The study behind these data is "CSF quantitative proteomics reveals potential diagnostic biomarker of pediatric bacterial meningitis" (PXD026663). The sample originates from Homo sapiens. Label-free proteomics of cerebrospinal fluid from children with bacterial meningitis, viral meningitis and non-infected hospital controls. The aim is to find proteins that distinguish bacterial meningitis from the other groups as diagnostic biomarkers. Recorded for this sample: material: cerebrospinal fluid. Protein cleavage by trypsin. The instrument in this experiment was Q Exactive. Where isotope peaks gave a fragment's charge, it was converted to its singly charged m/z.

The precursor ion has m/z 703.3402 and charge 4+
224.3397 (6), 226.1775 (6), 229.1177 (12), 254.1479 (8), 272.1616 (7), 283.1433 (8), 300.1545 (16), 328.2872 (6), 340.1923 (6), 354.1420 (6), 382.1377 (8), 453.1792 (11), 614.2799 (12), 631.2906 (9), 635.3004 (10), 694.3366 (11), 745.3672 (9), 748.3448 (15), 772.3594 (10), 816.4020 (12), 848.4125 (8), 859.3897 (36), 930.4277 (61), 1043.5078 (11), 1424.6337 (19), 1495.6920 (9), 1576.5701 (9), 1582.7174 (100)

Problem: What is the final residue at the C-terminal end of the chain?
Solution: R = arginine.

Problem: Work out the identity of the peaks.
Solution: 229.1177 is LD internal; 254.1479 is ALS-H2O internal; 272.1616 is ALS internal; 300.1545 is ALD internal; 354.1420 is YW[+31.9898]-CO internal; 382.1377 is YW[+31.9898] internal; 453.1792 is AYW[+31.9898] internal; 614.2799 is b6-H2O; 631.2906 is y10 2+; 635.3004 is y5; 745.3672 is b7; 748.3448 is y12 2+; 772.3594 is y6; 816.4020 is b8; 848.4125 is y14 2+; 859.3897 is y7; 930.4277 is y8; 1043.5078 is y9; 1424.6337 is y11; 1495.6920 is y12; 1582.7174 is y13

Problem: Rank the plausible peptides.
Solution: STQDTVIALDALSAYW[+31.9898]IASHTTEER
Assignment confidence: 90%